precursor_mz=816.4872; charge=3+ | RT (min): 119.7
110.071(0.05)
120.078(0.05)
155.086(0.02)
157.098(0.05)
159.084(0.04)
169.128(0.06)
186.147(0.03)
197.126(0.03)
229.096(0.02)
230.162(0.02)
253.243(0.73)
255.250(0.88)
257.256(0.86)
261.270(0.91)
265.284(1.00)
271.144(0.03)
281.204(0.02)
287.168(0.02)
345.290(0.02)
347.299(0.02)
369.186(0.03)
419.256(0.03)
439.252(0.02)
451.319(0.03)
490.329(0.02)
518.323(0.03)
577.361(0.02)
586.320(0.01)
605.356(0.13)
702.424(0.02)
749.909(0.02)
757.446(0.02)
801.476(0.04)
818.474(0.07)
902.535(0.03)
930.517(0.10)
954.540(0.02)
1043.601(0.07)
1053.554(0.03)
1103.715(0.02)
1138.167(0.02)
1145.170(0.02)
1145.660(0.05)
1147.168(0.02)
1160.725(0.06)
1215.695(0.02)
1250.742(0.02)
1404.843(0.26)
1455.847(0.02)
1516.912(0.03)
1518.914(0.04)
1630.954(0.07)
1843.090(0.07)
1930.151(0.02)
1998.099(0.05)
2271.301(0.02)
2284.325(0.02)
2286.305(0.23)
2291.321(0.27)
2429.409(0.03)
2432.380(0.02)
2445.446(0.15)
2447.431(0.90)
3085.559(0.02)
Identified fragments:
y1 +K(tmtpro): 451.319
y5: 1160.725
y7 +PF: 1404.843
y11: 1843.090
b1 +(tmtpro)-N: 419.256
b2 +V: 518.323
b3 +S: 605.356
b5 +PV: 801.476
b6 +E: 930.517
b7 +L: 1043.601
a2: 490.329
a3: 577.361
prec: 2447.431
imm F: 120.078
First choice: (tmtpro)-NVSPVELPFGGYK(tmtpro)K(tmtpro)
Reliability: 90%
Mods: a TMTpro tag on the N-terminus, a TMTpro tag on K13 and a TMTpro tag on K14
Formula: C96[13C]21H186N20[15N]6O29
Theoretical neutral mass: 2446.4406 Da
Precursor mass error: -0.3 ppm
Explained intensity: 23%
Precursor neutral mass: 2446.440 Da
Cleavage: one end was not made by the enzyme
Order taken from the database: P4-V5, P8-F9, G10-K13

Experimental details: Derived from Cricetulus griseus. Experimental condition: run type: fraction series; strain: CHO-K1 GS; material: cells; extract: tryptic peptides, high pH reversed-phase fraction; fraction: fraction 4. Proteolysis was carried out with trypsin. MS used: timsTOF Pro.